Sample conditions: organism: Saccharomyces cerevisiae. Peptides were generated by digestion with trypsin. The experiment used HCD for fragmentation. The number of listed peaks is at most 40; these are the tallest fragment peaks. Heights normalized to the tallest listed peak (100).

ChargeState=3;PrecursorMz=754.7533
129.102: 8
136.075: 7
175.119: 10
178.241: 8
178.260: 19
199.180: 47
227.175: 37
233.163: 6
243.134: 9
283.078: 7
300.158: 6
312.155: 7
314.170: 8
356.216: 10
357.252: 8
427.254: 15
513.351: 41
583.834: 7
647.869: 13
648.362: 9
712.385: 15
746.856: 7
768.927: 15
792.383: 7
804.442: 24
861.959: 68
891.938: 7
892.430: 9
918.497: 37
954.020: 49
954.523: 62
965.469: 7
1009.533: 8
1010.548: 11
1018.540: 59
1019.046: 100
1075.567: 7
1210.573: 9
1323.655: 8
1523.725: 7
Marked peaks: 175.12 is y1 +R | 513.35 is y4 +KPL | 583.83 is y10^2 | 647.87 is y11^2 +Q | 712.39 is y12^2 +E | 768.93 is y13^2 +I | 804.44 is y14^2 +A | 861.96 is y15^2 +D | 918.50 is y16^2 +I | 954.02 is y17^2 +A | 1018.54 is y18^2 +E | 227.18 is b2 +LL | 356.22 is b3 +E | 427.25 is b4 +A | 1009.53 is y18-18^2 | 199.18 is a2 | 243.13 is internal LE | 314.17 is internal LEA | 954.52 is y17^2 13C | 1019.05 is y18^2 13C
Leading candidate: LLEAIDAIEQPSRPTDKPLR (99%)
Molecular formula: C99H168N28O32; Calculated mass: 2261.2379 Da; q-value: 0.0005; Precursor neutral mass: 2261.238 Da; Termini: one end was not made by the enzyme; Stretches of unproven order: P11-D16, K17-L19